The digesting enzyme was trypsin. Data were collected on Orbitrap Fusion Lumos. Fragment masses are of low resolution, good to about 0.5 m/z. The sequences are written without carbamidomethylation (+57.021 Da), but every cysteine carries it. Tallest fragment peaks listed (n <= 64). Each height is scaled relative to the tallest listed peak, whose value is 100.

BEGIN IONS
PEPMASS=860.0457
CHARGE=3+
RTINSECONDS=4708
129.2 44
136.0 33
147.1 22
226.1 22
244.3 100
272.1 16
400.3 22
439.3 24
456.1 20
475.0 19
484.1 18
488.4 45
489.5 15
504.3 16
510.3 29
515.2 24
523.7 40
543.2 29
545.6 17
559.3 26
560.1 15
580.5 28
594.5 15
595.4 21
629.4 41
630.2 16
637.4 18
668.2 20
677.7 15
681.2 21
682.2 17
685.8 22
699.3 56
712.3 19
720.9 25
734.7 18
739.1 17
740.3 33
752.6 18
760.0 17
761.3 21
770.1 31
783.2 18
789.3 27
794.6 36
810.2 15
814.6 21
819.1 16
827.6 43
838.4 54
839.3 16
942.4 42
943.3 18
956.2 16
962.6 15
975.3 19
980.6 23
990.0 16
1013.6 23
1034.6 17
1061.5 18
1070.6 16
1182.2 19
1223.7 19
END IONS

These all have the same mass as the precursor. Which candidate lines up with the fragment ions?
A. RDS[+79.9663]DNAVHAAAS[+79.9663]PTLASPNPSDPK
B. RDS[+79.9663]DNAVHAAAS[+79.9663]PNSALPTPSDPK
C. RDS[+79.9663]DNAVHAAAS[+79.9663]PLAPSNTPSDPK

C
The counts of b and y ions that match are 16 for A, 17 for B and 20 for C.

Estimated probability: 0.99
Peak assignments: 129.2 = a1 or y1-H2O | 147.1 = y1 | 244.3 = y2 | 272.1 = b2 | 439.3 = b3 or b8-H3PO4^2 | 456.1 = b4-H3PO4 | 475.0 = b9-H3PO4^2 | 488.4 = b8^2 | 510.3 = b10-H3PO4^2 | 523.7 = b9^2 | 543.2 = y5 | 559.3 = b10^2 | 629.4 = b12-H3PO4^2 | 668.2 = b5 | 734.7 = b14-H3PO4^2 | 739.1 = b6 | 740.3 = b7-H3PO4 | 770.1 = b15-H3PO4^2 or y22^3 | 783.2 = b14^2 | 819.1 = b15^2 | 827.6 = p-H3PO4^3 | 838.4 = b7 | 839.3 = b7 isotope | 942.4 = y9 | 943.3 = y9 isotope | 956.2 = y19^2 | 975.3 = b8 | 1013.6 = y10 | 1061.5 = b21-H3PO4^2 or y21-H2O^2 | 1070.6 = y21^2 | 1223.7 = y12